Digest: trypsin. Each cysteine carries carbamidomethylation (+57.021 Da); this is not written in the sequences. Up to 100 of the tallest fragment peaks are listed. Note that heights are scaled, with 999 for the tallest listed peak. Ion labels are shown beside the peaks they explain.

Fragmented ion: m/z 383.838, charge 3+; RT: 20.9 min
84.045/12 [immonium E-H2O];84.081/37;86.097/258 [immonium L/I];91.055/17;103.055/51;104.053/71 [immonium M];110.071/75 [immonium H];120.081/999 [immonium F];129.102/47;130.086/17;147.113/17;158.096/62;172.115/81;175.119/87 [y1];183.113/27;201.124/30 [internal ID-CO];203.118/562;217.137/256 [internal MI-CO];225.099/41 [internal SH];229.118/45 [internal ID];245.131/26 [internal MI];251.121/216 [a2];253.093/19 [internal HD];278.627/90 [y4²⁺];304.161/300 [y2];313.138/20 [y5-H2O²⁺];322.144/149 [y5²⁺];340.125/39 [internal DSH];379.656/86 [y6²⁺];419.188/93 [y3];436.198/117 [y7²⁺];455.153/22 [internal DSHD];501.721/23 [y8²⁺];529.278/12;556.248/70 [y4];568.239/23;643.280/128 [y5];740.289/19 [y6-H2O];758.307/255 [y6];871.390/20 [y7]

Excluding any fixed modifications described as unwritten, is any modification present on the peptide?
Negative.

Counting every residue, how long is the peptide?
A total of 9 residues.

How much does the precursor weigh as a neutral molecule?
Applying (m/z − 1.00728) × 3 yields 1148.492 Da.

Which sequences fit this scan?
1. FMIDSHDER [0.99]

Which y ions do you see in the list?
y1, y2, y3, y4, y5, y6, y7 and y8.